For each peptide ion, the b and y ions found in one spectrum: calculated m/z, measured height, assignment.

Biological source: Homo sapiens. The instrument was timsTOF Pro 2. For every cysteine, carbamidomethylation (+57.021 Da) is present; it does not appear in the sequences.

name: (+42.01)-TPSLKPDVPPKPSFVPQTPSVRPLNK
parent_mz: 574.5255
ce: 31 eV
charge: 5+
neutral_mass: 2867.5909
peak_list:
  455.777: 999  # y8^2+
  618.857: 846  # y11^2+
  668.391: 681  # y12^2+
  781.409: 494  # b7
  865.480: 540  # b16^2+

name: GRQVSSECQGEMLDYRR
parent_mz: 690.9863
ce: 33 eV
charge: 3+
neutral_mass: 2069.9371
peak_list:
  247.645: 440  # y3^2+
  342.188: 350  # b3
  427.221: 250  # y6^2+
  441.257: 500  # b4
  494.283: 250  # y3
  520.253: 450  # y8^2+
  528.289: 410  # b5
  609.762: 999  # b11^2+
  731.824: 569  # b13^2+
  744.363: 929  # b7
  815.851: 320  # y13^2+
  865.385: 500  # y14^2+
  904.394: 340  # b8
  929.415: 629  # y15^2+
  948.920: 330  # b16^2+
  1032.453: 110  # b9
  1089.474: 579  # b10
  1167.557: 390  # y9
  1218.517: 130  # b11
  1577.668: 110  # b14

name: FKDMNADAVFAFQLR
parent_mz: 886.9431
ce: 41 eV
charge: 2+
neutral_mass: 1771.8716
peak_list:
  416.262: 536  # y3
  522.238: 134  # b4
  563.330: 317  # y4
  634.367: 779  # y5
  636.281: 999  # b5
  707.318: 524  # b6
  781.436: 560  # y6
  880.504: 402  # y7
  951.541: 634  # y8
  992.451: 695  # b9
  1066.568: 244  # y9
  1137.605: 146  # y10
  1139.519: 487  # b10
  1251.648: 134  # y11